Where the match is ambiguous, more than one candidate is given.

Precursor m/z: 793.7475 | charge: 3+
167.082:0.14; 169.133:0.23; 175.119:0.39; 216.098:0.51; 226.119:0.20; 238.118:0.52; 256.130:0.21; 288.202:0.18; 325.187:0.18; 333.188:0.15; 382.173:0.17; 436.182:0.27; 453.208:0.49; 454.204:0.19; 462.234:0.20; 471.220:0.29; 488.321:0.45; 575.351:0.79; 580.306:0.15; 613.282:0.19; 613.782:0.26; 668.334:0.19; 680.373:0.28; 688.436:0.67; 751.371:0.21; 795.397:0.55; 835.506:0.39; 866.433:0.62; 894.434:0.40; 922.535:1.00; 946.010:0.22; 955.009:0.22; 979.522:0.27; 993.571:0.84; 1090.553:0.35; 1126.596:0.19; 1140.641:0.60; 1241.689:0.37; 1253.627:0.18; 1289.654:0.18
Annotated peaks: 175.119 (y(1)), 325.187 (QPV internal), 333.188 (y(3)), 680.373 (y(6)), 795.397 (y(7)), 866.433 (y(8)), 894.434 (b(7)), 979.522 (y(9)), 1090.553 (b(9)), 1126.596 (y(10)), 1253.627 (b(10)), 1289.654 (y(11))
Proposed sequence: YPITQYQPVYFIADSFLSAR (90%)
PTMs: none; Calculated monoisotopic mass: 2378.1947 Da; Matched intensity: 27%; Bond coverage: 9 of 19; Source protein: phenylalanine 4-monooxygenase (NEMVEDRAFT_v1g237576, A7SX22); Residues the ladder does not order: Y1-Q7, P8-V9, S15-L17, S18-A19

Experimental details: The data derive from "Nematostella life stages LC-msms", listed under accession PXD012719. Derived from Nematostella vectensis. The peptides come from proteins digested with trypsin. Peptides were fragmented with HCD and the spectra were recorded on Q Exactive.